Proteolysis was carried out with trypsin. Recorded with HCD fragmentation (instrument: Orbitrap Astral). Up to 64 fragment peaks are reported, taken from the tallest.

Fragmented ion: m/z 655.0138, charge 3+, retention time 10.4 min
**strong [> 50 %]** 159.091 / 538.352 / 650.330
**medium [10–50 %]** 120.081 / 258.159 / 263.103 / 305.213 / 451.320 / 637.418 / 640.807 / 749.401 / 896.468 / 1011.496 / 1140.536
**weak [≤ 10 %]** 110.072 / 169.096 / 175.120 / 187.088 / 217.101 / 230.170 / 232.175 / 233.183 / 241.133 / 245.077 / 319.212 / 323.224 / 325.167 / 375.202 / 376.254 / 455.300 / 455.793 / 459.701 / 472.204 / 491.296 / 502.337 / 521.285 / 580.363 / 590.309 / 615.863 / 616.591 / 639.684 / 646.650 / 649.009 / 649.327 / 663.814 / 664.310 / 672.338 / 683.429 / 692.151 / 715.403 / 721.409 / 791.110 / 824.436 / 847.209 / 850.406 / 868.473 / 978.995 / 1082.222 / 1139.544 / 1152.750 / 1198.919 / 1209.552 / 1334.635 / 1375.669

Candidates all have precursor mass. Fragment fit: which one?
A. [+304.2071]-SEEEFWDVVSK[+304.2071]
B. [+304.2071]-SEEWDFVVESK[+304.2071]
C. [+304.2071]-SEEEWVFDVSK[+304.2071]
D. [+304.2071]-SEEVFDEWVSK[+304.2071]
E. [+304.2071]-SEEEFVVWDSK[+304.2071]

Candidate D: [+304.2071]-SEEVFDEWVSK[+304.2071]. Compare the matched b and y ions: 6 for A, 4 for B, 6 for C, 10 for D and 4 for E.

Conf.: 99%
Peaks accounted for: 159.09 -> imm. W, 538.35 -> y(2), 650.33 -> b(3), 749.40 -> b(4), 451.32 -> y(1), 1011.50 -> b(6), 1140.54 -> b(7), 120.08 -> imm. F, 637.42 -> y(3), 896.47 -> b(5), 263.10 -> int FD, 305.21 -> cleaved tag, 245.08 -> int DE, 521.29 -> b(2), 319.21 -> y(3) 2+, 649.01 -> parent-H2O 3+, 721.41 -> a(4), 868.47 -> a(5)